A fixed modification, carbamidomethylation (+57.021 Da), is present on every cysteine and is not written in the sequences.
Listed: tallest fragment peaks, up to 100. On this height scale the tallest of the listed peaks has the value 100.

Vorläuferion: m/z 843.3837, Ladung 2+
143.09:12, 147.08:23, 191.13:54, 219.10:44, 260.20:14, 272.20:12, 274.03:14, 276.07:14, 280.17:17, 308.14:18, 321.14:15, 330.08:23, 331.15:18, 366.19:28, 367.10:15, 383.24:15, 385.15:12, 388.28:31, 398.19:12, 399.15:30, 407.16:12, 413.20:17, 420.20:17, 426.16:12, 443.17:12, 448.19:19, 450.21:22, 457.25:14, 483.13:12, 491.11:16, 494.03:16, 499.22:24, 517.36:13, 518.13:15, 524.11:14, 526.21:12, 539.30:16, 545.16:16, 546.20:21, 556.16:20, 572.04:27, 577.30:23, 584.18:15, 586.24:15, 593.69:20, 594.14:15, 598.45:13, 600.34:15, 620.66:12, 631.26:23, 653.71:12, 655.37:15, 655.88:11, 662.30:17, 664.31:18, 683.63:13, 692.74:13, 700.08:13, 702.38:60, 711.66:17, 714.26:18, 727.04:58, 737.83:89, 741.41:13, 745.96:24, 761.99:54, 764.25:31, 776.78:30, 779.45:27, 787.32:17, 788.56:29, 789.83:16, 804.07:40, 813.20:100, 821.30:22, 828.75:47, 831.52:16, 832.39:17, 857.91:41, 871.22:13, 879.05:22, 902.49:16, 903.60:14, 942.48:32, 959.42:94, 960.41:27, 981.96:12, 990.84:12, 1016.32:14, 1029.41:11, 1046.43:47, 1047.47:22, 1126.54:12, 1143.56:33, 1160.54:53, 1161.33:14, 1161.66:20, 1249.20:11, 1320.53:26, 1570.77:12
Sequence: AFFCNSGAEANEGAIK
Match confidence: very strong
Modifications: only the fixed ones; Chemical formula: C72H108N20O25S; Theoretical neutral mass: 1684.7515 Da; Explained intensity: 27%; Backbone bonds with an ion: 13 of 15; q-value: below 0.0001; Protein: Acetylornithine aminotransferase (argD, Q111I1); Taxon: Trichodesmium erythraeum; Measured neutral mass: 1684.753 Da; Residues whose order the peaks leave open: A1-F2, G13-A14
Fragment assignments: y1 147.08, y2 260.20, y4 388.28, y5 517.36, y6 631.26, y7 702.38, y8 831.52, y9 902.49, y10 959.42, y11 1046.43, y12 1160.54, y13 1320.53, b2 219.10, b3 366.19, b4 526.21, y10-NH3 942.48, a2 191.13, y10 13C 960.41, y11 13C 1047.47

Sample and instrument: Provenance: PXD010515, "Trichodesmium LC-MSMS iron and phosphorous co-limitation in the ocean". The sample analysed here came from Trichodesmium erythraeum IMS101. Experimental condition: strain: IMS101. Cleaved with trypsin. Instrument for these spectra: Orbitrap Fusion. Fragment masses are of low resolution, good to about 0.5 m/z.